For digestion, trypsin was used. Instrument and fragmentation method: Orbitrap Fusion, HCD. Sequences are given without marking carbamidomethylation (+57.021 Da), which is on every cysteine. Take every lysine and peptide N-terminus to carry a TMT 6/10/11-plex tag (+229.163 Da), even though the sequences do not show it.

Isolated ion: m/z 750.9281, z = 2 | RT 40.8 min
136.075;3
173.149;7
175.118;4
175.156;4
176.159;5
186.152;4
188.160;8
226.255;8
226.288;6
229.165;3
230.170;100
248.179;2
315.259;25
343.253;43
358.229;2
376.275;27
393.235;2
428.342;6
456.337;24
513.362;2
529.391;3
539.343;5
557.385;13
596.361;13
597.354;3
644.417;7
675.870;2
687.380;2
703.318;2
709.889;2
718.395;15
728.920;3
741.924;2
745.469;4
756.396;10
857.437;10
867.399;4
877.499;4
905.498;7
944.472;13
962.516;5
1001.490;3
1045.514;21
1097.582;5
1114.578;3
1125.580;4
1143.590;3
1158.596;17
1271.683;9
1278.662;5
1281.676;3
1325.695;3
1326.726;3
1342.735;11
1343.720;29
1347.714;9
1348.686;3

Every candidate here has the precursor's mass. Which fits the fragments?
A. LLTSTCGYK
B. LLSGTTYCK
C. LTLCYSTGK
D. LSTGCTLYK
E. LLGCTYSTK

A; LLTSTCGYK.

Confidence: 99%
Explained peaks: 376.275: y1, 539.343: y2, 596.361: y3, 756.396: y4, 857.437: y5, 944.472: y6, 1045.514: y7, 1158.596: y8, 343.253: b1, 456.337: b2, 557.385: b3, 644.417: b4, 745.469: b5, 905.498: b6, 962.516: b7, 1125.580: b8, 315.259: a1, 428.342: a2, 529.391: a3, 877.499: a6, 1097.582: a8, 741.924: precursor-H2O(2+), 136.075: imm Y, 230.170: whole tag